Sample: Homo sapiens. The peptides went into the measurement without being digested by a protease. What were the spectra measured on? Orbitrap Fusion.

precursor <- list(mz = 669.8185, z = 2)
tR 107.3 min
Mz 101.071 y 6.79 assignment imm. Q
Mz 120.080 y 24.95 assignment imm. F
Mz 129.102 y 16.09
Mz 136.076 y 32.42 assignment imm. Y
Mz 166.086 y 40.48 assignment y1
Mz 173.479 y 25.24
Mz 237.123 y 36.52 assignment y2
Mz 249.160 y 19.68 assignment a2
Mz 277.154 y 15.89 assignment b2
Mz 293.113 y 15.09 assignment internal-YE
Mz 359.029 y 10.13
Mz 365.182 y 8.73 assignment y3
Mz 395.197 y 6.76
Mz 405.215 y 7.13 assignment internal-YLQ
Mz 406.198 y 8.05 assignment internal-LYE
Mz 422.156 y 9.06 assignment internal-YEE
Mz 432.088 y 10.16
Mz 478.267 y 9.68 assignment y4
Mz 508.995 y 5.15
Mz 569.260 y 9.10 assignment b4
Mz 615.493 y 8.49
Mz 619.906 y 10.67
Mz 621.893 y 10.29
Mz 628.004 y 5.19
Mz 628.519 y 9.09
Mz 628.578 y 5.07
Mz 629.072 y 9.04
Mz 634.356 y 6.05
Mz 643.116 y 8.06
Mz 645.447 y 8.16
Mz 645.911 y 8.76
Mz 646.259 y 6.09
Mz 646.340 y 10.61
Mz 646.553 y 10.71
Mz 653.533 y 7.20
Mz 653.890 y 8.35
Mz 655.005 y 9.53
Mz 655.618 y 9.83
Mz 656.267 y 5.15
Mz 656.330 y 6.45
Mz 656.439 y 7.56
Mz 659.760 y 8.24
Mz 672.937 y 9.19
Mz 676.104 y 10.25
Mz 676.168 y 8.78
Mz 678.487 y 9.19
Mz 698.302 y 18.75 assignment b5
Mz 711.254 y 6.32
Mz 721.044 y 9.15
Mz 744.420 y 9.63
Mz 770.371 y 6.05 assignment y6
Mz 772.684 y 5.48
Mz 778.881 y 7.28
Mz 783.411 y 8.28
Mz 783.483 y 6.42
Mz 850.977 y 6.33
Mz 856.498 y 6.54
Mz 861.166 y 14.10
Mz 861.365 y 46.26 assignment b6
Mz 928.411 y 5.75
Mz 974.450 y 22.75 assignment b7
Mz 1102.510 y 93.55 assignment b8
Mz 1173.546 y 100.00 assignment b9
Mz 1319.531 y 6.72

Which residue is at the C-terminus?
F, that is, phenylalanine.

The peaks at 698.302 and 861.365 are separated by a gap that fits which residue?
The interval measures 163.063 and matches tyrosine (Y), residue mass 163.063.

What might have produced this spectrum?
1. YLYEEYLQAF | 99%

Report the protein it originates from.
ATP-binding cassette sub-family D member 3 (ABCD3, P28288), residues 161 to 170.